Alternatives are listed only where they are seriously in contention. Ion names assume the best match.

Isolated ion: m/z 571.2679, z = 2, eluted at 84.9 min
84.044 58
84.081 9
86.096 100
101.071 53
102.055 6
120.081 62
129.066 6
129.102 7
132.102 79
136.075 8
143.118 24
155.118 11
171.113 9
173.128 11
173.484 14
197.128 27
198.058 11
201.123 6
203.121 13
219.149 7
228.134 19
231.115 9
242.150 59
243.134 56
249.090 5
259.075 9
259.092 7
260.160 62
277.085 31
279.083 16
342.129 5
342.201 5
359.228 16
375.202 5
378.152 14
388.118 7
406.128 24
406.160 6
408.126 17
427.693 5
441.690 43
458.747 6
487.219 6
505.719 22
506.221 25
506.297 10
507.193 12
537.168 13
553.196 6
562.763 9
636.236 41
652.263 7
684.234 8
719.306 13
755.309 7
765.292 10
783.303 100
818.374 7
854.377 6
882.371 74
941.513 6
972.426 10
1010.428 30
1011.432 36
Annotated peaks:
m/z 132.102: y(1)+
m/z 260.160: y(2)+
m/z 359.228: y(3)+
m/z 506.297: y(4)+
m/z 231.115: b(2)+
m/z 378.152: b(3)+
m/z 507.193: b(4)+
m/z 636.236: b(5)+
m/z 783.303: b(6)+
m/z 882.371: b(7)+
m/z 1010.428: b(8)+
m/z 242.150: y(2)-H2O+
m/z 243.134: y(2)-NH3+
m/z 342.201: y(3)-NH3+
m/z 719.306: b(6)-CH4SO+
m/z 765.292: b(6)-H2O+
m/z 818.374: b(7)-CH4SO+
m/z 203.121: a(2)+
m/z 755.309: a(6)+
m/z 854.377: a(7)+
m/z 228.134: internal VQ
m/z 249.090: internal M[+15.9949]E-CO
m/z 259.075: internal M[+15.9949]E-H2O
m/z 259.092: internal EE
m/z 277.085: internal M[+15.9949]E
m/z 279.083: internal MM[+15.9949]
m/z 375.202: internal FVQ
m/z 388.118: internal M[+15.9949]EE-H2O
m/z 406.128: internal M[+15.9949]EE
m/z 406.160: internal EEF
m/z 408.126: internal MM[+15.9949]E
m/z 537.168: internal MM[+15.9949]EE
m/z 553.196: internal M[+15.9949]EEF
m/z 84.044: imm(E-H2O)
m/z 86.096: imm(L/I)
m/z 101.071: imm(Q)
m/z 102.055: imm(E)
m/z 120.081: imm(F)
m/z 1011.432: b(8)+ isotope
Shortlist:
1. VMM[+15.9949]EEFVQL 0.95
Calculated monoisotopic mass: 1140.5195 Da; Share of listed intensity explained: 79%; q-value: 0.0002; Protein match: Nucleolar pre-ribosomal-associated protein 1 (URB1, O60287); Measured neutral mass: 1140.521 Da

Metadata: The sample is from Homo sapiens. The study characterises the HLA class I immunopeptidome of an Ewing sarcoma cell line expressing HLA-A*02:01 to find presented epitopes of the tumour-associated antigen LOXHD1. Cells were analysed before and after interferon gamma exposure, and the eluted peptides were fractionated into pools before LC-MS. The sample: run type: fraction series; strain: SK-N-MC expressing HLA-A*02:01; material: cells; health: Ewing sarcoma; treatment: interferon gamma; dose: 100 IU/mL; time: 24 h; extract: HLA class I peptides (bb7.2 immunoprecipitation); fraction: 2. Digestion protocol: none (no protease). The instrument in this experiment was Orbitrap Fusion; ions were fragmented by HCD.